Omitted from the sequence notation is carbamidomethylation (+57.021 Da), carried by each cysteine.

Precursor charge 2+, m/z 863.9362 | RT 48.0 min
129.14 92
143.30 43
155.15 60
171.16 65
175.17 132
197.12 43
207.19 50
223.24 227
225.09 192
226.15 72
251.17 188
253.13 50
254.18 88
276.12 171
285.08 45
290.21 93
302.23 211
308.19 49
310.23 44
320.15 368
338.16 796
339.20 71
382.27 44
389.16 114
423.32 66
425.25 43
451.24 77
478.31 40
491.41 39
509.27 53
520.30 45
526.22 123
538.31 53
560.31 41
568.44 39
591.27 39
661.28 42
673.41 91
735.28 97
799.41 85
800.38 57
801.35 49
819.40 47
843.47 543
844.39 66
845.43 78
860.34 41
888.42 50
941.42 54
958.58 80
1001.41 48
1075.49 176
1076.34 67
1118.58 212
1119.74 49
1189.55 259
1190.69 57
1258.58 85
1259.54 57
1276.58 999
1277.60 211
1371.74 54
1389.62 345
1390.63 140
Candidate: LSHISACDGIFHLTR
Match probability: 99%
Alternatives: none found
Elemental formula: C75H119N23O22S; Mass error: -2.4 ppm; Explained intensity: 65%; Bonds covered: 11 of 14; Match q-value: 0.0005; Protein: Obg-like ATPase 1 (OLA1, Q9NTK5); Location: 111-125; Precursor neutral mass: 1725.858 Da; Residues whose order the peaks leave open: L1-H3, G9-I10
Peak annotations: {"y11": 1276.58, "b3": 338.16, "y7": 843.47, "b3-H2O": 320.15, "y12": 1389.62, "y10": 1189.55, "y9": 1118.58, "y11 M+1": 1277.60, "y2": 276.12, "y12 M+1": 1390.63, "y1": 175.17, "y4": 526.22, "y3": 389.16, "y5": 673.41, "y11-H2O": 1258.58, "y8": 958.58, "b4": 451.24, "a4": 423.32, "y7 M+1": 844.39, "y10 M+1": 1190.69, "y12-H2O": 1371.74, "b5": 538.31, "y4-NH3": 509.27, "y9 M+1": 1119.74, "b5-H2O": 520.30, "a3": 310.23, "b6-H2O": 591.27}

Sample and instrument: The sample material stems from Homo sapiens. Sample details: run type: fraction series; strain: HCCLM3; material: cultured cells; health: hepatocellular carcinoma; medium: DMEM with 10% fetal bovine serum; extract: whole-cell lysate tryptic peptides, high-pH reversed-phase fractionated; fraction: 6. Digestion was done with trypsin. Data were collected with HCD fragmentation on Q Exactive HF. Low-resolution MS/MS; allow 0.5 m/z on fragment masses.